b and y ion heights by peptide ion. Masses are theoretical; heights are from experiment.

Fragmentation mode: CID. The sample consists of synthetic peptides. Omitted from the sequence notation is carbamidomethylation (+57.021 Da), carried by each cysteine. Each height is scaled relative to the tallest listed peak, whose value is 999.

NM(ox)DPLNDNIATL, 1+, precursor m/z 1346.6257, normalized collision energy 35
377.1125 | 8 "b3"; 417.2708 | 1 "y4"; 474.1653 | 9 "b4"; 531.3137 | 5 "y5"; 587.2494 | 61 "b5"; 646.3406 | 6 "y6"
701.2923 | 109 "b6"; 760.3835 | 38 "y7"; 816.3193 | 239 "b7"; 873.4677 | 20 "y8"; 930.3622 | 163 "b8"; 970.5204 | 574 "y9"
1043.4463 | 999 "b9"; 1085.5474 | 156 "y10"; 1114.4834 | 601 "b10"; 1215.5310 | 589 "b11"; 1232.5828 | 47 "y11"

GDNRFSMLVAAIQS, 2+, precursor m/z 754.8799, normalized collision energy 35
234.1084 | 62 "y2"; 287.0986 | 5 "b3"; 347.1925 | 78 "y3"; 418.2296 | 59 "y4"; 443.1997 | 23 "b4"; 461.2160 | 11 "b8^2"
489.2667 | 196 "y5"; 546.2687 | 94 "b10^2"; 581.7873 | 471 "b11^2"; 588.3351 | 199 "y6"; 590.2681 | 39 "b5"; 638.3293 | 565 "b12^2"
677.3002 | 38 "b6"; 701.4192 | 174 "y7"; 702.3586 | 903 "b13^2"; 726.3692 | 999 "y13^2"; 808.3406 | 87 "b7"; 832.4597 | 21 "y8"
919.4918 | 20 "y9"; 921.4247 | 168 "b8"; 1020.4931 | 692 "b9"; 1066.5602 | 6 "y10"; 1091.5303 | 281 "b10"; 1162.5674 | 375 "b11"
1222.6613 | 4 "y11"; 1275.6514 | 434 "b12"; 1403.7100 | 1 "b13"

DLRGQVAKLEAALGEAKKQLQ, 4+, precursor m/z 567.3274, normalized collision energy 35
193.1133 | 1 "b3^2"; 215.4745 | 25 "y5^3"; 229.1183 | 10 "b2"; 239.1535 | 10 "y6^3"; 260.1605 | 43 "y2"; 282.1678 | 4 "y7^3"
285.6534 | 14 "b5^2"; 301.1749 | 3 "y8^3"; 322.7081 | 27 "y5^2"; 327.8662 | 6 "b9^3"; 335.1876 | 31 "b6^2"; 358.2267 | 357 "y6^2"
362.5486 | 12 "y10^3"; 370.7061 | 55 "b7^2"; 385.2194 | 80 "b3"; 386.2277 | 24 "y11^3"; 388.2191 | 17 "y3"; 394.5594 | 10 "b11^3"
418.2385 | 11 "b12^3"; 422.7480 | 22 "y7^2"; 429.2419 | 7 "y12^3"; 434.7536 | 59 "b8^2"; 442.2408 | 77 "b4"; 451.2587 | 156 "y8^2"
466.9366 | 71 "y13^3"; 474.9403 | 19 "b14^3"; 491.2956 | 222 "b9^2"; 507.8008 | 102 "y9^2"; 509.6349 | 121 "y14^3"; 516.3140 | 177 "y4"
533.3139 | 142 "y15^3"; 541.6335 | 29 "b16^3"; 543.3193 | 123 "y10^2"; 555.8170 | 212 "b10^2"; 570.2994 | 88 "b5"; 578.8379 | 368 "y11^2"
584.3318 | 61 "b17^3"; 591.3355 | 102 "b11^2"; 609.0229 | 26 "y17^3"; 626.8541 | 422 "b12^2"; 627.0302 | 422 "b18^3"; 643.3591 | 638 "y12^2"
644.4090 | 234 "y5"; 669.3679 | 723 "b6"; 669.7164 | 723 "b19^3"; 683.3961 | 249 "b13^2"; 699.9012 | 999 "y13^2"; 711.9068 | 86 "b14^2"
715.4461 | 136 "y6"; 717.7585 | 17 "y20^3"; 740.4050 | 652 "b7"; 763.9487 | 410 "y14^2"; 776.4281 | 323 "b15^2"; 799.4672 | 120 "y15^2"
811.9467 | 102 "b16^2"; 844.4887 | 38 "y7"; 868.4999 | 244 "b8"; 875.9941 | 48 "b17^2"; 901.5101 | 131 "y8"; 941.5414 | 9 "y18^2"
981.5840 | 35 "b9"; 1014.5942 | 17 "y9"; 1019.5920 | 1 "y19^2"; 1060.6129 | 2 "b20^2"; 1076.1340 | 1 "y20^2"; 1085.6313 | 5 "y10"
1110.6266 | 11 "b10"; 1156.6685 | 4 "y11"; 1181.6637 | 6 "b11"; 1252.7008 | 18 "b12"; 1365.7849 | 1 "b13"; 1398.7952 | 1 "y13"
1422.8064 | 1 "b14"; 1622.8860 | 1 "b16"

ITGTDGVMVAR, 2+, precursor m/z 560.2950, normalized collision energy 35
175.1190 | 52 "y1"; 215.1390 | 333 "b2"; 246.1561 | 202 "y2"; 272.1605 | 44 "b3"; 288.1703 | 12 "y5^2"; 345.2245 | 166 "y3"
373.2082 | 41 "b4"; 374.1945 | 30 "y7^2"; 424.7184 | 26 "y8^2"; 453.2291 | 119 "y9^2"; 476.2650 | 521 "y4"; 488.2351 | 397 "b5"
503.7529 | 304 "y10^2"; 545.2566 | 122 "b6"; 575.3334 | 169 "y5"; 632.3549 | 496 "y6"; 644.3250 | 118 "b7"; 747.3818 | 309 "y7"
775.3655 | 87 "b8"; 848.4294 | 68 "y8"; 874.4339 | 64 "b9"; 905.4509 | 999 "y9"; 945.4710 | 41 "b10"; 1006.4986 | 123 "y10"

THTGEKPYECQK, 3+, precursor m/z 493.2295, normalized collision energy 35
138.0893 | 1 "y2^2"; 147.1128 | 4 "y1"; 199.0951 | 9 "b4^2"; 218.1047 | 4 "y3^2"; 239.1139 | 202 "b2"; 275.1714 | 6 "y2"
327.6639 | 2 "b6^2"; 340.1616 | 38 "b3"; 412.6840 | 205 "y6^2"; 435.2020 | 28 "y3"; 522.2433 | 11 "b9^2"; 526.2256 | 36 "b5"
564.2446 | 26 "y4"; 569.7635 | 179 "y9^2"; 602.2586 | 28 "b10^2"; 620.2874 | 999 "y10^2"; 654.3206 | 37 "b6"; 666.2879 | 54 "b11^2"
688.8168 | 5 "y11^2"; 727.3079 | 20 "y5"; 751.3734 | 4 "b7"; 824.3607 | 78 "y6"; 914.4366 | 2 "b8"; 952.4557 | 2 "y7"
1043.4792 | 1 "b9"; 1138.5198 | 1 "y9"; 1203.5099 | 1 "b10"

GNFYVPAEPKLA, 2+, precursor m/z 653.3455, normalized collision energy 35
203.1390 | 3 "y2"; 314.6869 | 1 "y6^2"; 319.1401 | 51 "b3"; 331.2340 | 6 "y3"; 363.2133 | 6 "y7^2"; 412.7475 | 3 "y8^2"
428.2867 | 228 "y4"; 482.2034 | 68 "b4"; 494.2791 | 1 "y9^2"; 552.2797 | 2 "b10^2"; 557.3293 | 24 "y5"; 567.8134 | 60 "y10^2"
581.2719 | 433 "b5"; 608.8217 | 110 "b11^2"; 624.8348 | 3 "y11^2"; 628.3665 | 10 "y6"; 678.3246 | 6 "b6"; 725.4192 | 999 "y7"
749.3617 | 17 "b7"; 824.4876 | 134 "y8"; 878.4043 | 159 "b8"; 975.4570 | 2 "b9"; 987.5510 | 88 "y9"; 1103.5520 | 12 "b10"
1134.6194 | 14 "y10"; 1216.6361 | 1 "b11"

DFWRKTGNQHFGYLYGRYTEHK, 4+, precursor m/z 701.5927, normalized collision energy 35
207.1108 | 1 "y3^2"; 226.4466 | 5 "y5^3"; 245.1309 | 5 "b5^3"; 263.1026 | 7 "b2"; 278.4803 | 3 "y6^3"; 278.8134 | 2 "b6^3"
284.1717 | 71 "y2"; 297.4875 | 2 "y7^3"; 303.1452 | 3 "b4^2"; 339.1663 | 5 "y5^2"; 367.1927 | 2 "b5^2"; 378.5211 | 7 "b9^3"
389.5366 | 5 "y9^3"; 413.2143 | 9 "y3"; 417.7165 | 13 "b6^2"; 424.2074 | 7 "b10^3"; 446.2272 | 9 "b7^2"; 449.1819 | 5 "b3"
462.8982 | 4 "y11^3"; 473.2302 | 9 "b11^3"; 492.2373 | 19 "b12^3"; 503.2487 | 30 "b8^2"; 511.9210 | 23 "y12^3"; 514.2620 | 10 "y4"
527.2593 | 19 "y8^2"; 546.5918 | 23 "b13^3"; 557.6073 | 27 "y13^3"; 567.2780 | 34 "b9^2"; 584.2864 | 33 "b14^3"; 600.2935 | 17 "y14^3"
605.2831 | 49 "b4"; 635.8074 | 199 "b10^2"; 638.3078 | 36 "y15^3"; 638.6409 | 24 "b15^3"; 657.3150 | 45 "y16^3"; 657.6481 | 45 "b16^3"
665.3329 | 304 "y10^2"; 677.3253 | 34 "y5"; 690.9976 | 50 "y17^3"; 693.8437 | 148 "y11^2"; 709.3416 | 161 "b11^2"; 709.6818 | 161 "b17^3"
733.3780 | 40 "b5"; 733.6959 | 40 "y18^3"; 737.8524 | 58 "b12^2"; 767.3779 | 222 "y12^2"; 797.7188 | 69 "b19^3"; 819.3840 | 125 "b13^2"
833.4265 | 19 "y6"; 835.9073 | 226 "y13^2"; 875.9261 | 131 "b14^2"; 886.4193 | 999 "b21^3"; 890.4479 | 32 "y7"; 891.4471 | 63 "b7"
896.7788 | 7 "y21^3"; 956.9581 | 16 "y15^2"; 957.4577 | 56 "b15^2"; 985.4688 | 27 "y16^2"; 985.9684 | 27 "b16^2"; 1005.4901 | 32 "b8"
1053.5112 | 17 "y8"; 1133.5487 | 46 "b9"; 1145.5507 | 6 "b18^2"; 1166.5953 | 8 "y9"; 1196.0745 | 5 "b19^2"; 1260.5958 | 206 "b20^2"
1270.6075 | 6 "b10"; 1329.6586 | 1 "y10"; 1344.6646 | 1 "y21^2"; 1386.6801 | 6 "y11"; 1417.6760 | 1 "b11"; 1474.6975 | 1 "b12"
1533.7485 | 1 "y12"

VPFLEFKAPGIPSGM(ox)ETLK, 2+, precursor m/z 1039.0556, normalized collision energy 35
344.1969 | 10 "b3"; 361.2445 | 17 "y3"; 457.2809 | 30 "b4"; 490.2871 | 16 "y4"; 496.2601 | 1 "y9^2"; 515.2921 | 2 "b9^2"
524.7708 | 3 "y10^2"; 573.2972 | 14 "y11^2"; 586.3235 | 118 "b5"; 600.3448 | 5 "b11^2"; 608.8157 | 4 "y12^2"; 637.3225 | 16 "y5"
672.8632 | 7 "y13^2"; 692.3872 | 2 "b13^2"; 694.3440 | 16 "y6"; 733.3920 | 189 "b6"; 746.3974 | 27 "y14^2"; 781.3760 | 17 "y7"
794.4156 | 5 "b15^2"; 810.9187 | 31 "y15^2"; 861.4869 | 351 "b7"; 867.4608 | 57 "y16^2"; 878.4288 | 628 "y8"; 909.4608 | 25 "b17^2"
932.5240 | 726 "b8"; 940.9949 | 50 "y17^2"; 966.0028 | 25 "b18^2"; 991.5129 | 26 "y9"; 1048.5343 | 44 "y10"; 1086.5983 | 20 "b10"
1145.5870 | 999 "y11"; 1199.6823 | 521 "b11"; 1216.6241 | 427 "y12"; 1296.7351 | 6 "b12"; 1344.7191 | 111 "y13"; 1383.7671 | 16 "b13"
1440.7886 | 4 "b14"; 1491.7876 | 107 "y14"; 1587.8240 | 6 "b15"; 1620.8302 | 36 "y15"; 1716.8666 | 18 "b16"; 1733.9142 | 4 "y16"
1817.9142 | 9 "b17"; 1930.9983 | 3 "b18"; 1978.0354 | 1 "y18"

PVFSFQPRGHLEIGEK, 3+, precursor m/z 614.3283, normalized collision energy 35
197.1284 | 30 "b2"; 276.1554 | 1 "y2"; 288.1554 | 2 "y5^2"; 333.1768 | 6 "y3"; 344.1969 | 9 "b3"; 413.2269 | 4 "y7^2"
431.2289 | 7 "b4"; 446.2609 | 16 "y4"; 480.2585 | 3 "b8^2"; 568.3146 | 30 "y10^2"; 575.3035 | 7 "y5"; 577.2987 | 7 "b10^2"
578.2973 | 7 "b5"; 632.3439 | 16 "y11^2"; 688.3876 | 3 "y6"; 698.3621 | 26 "b12^2"; 705.8781 | 26 "y12^2"; 706.3559 | 34 "b6"
749.3940 | 149 "y13^2"; 754.9041 | 5 "b13^2"; 783.4148 | 4 "b14^2"; 803.4086 | 2 "b7"; 822.9283 | 999 "y14^2"; 825.4465 | 1 "y7"
847.9361 | 23 "b15^2"; 872.4625 | 101 "y15^2"; 882.4680 | 1 "y8"; 959.5098 | 1 "b8"; 1016.5312 | 2 "b9"; 1038.5691 | 1 "y9"
1135.6218 | 1 "y10"; 1153.5901 | 1 "b10"; 1263.6804 | 1 "y11"; 1410.7488 | 1 "y12"

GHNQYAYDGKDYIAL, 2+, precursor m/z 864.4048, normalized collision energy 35
309.1306 | 8 "b3"; 316.2231 | 5 "y3"; 390.2185 | 2 "y7^2"; 437.1891 | 44 "b4"; 475.1936 | 1 "b8^2"; 479.2864 | 9 "y4"
529.2637 | 2 "y9^2"; 564.7822 | 3 "y10^2"; 567.7518 | 7 "b10^2"; 594.3134 | 5 "y5"; 600.2525 | 132 "b5"; 625.2653 | 35 "b11^2"
646.3139 | 7 "y11^2"; 671.2896 | 201 "b6"; 706.7969 | 132 "b12^2"; 710.3432 | 3 "y12^2"; 722.4083 | 17 "y6"; 763.3389 | 999 "b13^2"
767.3646 | 8 "y13^2"; 779.4298 | 131 "y7"; 798.8575 | 835 "b14^2"; 834.3529 | 227 "b7"; 894.4567 | 70 "y8"; 949.3799 | 221 "b8"
1006.4013 | 44 "b9"; 1057.5200 | 100 "y9"; 1128.5571 | 120 "y10"; 1134.4963 | 54 "b10"; 1249.5232 | 50 "b11"; 1291.6205 | 58 "y11"
1412.5865 | 48 "b12"; 1419.6791 | 27 "y12"; 1525.6707 | 18 "b13"; 1533.7220 | 84 "y13"; 1596.7078 | 2 "b14"

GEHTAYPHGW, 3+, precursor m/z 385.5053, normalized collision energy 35
187.0713 | 44 "b2"; 200.0924 | 2 "y3^2"; 205.0972 | 147 "y1"; 213.0926 | 4 "b4^2"; 248.6112 | 46 "b5^2"; 248.6188 | 46 "y4^2"
262.1186 | 47 "y2"; 324.1302 | 9 "b3"; 330.1428 | 193 "b6^2"; 330.1505 | 193 "y5^2"; 399.1775 | 8 "y3"; 416.1928 | 4 "y7^2"
425.1779 | 10 "b4"; 447.1987 | 210 "b8^2"; 475.7094 | 999 "b9^2"; 484.7223 | 82 "y8^2"; 496.2150 | 266 "b5"; 496.2303 | 266 "y4"
549.2436 | 7 "y9^2"; 659.2784 | 29 "b6"; 659.2936 | 29 "y5"; 730.3307 | 1 "y6"

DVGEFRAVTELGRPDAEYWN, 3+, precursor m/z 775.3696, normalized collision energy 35
272.1241 | 4 "b3"; 319.1401 | 31 "y2"; 388.1903 | 2 "b7^2"; 401.1667 | 24 "b4"; 437.7245 | 14 "b8^2"; 482.2034 | 49 "y3"
488.2484 | 9 "b9^2"; 548.2351 | 8 "b5"; 552.7697 | 52 "b10^2"; 554.2463 | 21 "y9^2"; 609.3117 | 75 "b11^2"; 611.2460 | 22 "y4"
637.8224 | 55 "b12^2"; 675.3097 | 25 "y11^2"; 682.2831 | 30 "y5"; 704.3362 | 42 "b6"; 715.8730 | 317 "b13^2"; 725.8335 | 128 "y12^2"
764.3994 | 74 "b14^2"; 775.3677 | 1 "y13^2"; 775.3734 | 1 "b7"; 797.3101 | 6 "y6"; 810.8863 | 14 "y14^2"; 821.9128 | 74 "b15^2"
857.4314 | 95 "b16^2"; 874.4418 | 31 "b8"; 888.9368 | 97 "y15^2"; 894.3629 | 81 "y7"; 921.9527 | 779 "b17^2"; 962.4710 | 15 "y16^2"
975.4894 | 123 "b9"; 1003.4843 | 999 "b18^2"; 1026.9923 | 12 "y17^2"; 1050.4640 | 21 "y8"; 1055.5031 | 27 "y18^2"; 1096.5240 | 273 "b19^2"
1104.5320 | 27 "b10"; 1107.4854 | 18 "y9"; 1217.6161 | 10 "b11"; 1220.5695 | 2 "y10"; 1274.6376 | 3 "b12"; 1430.7386 | 1 "b13"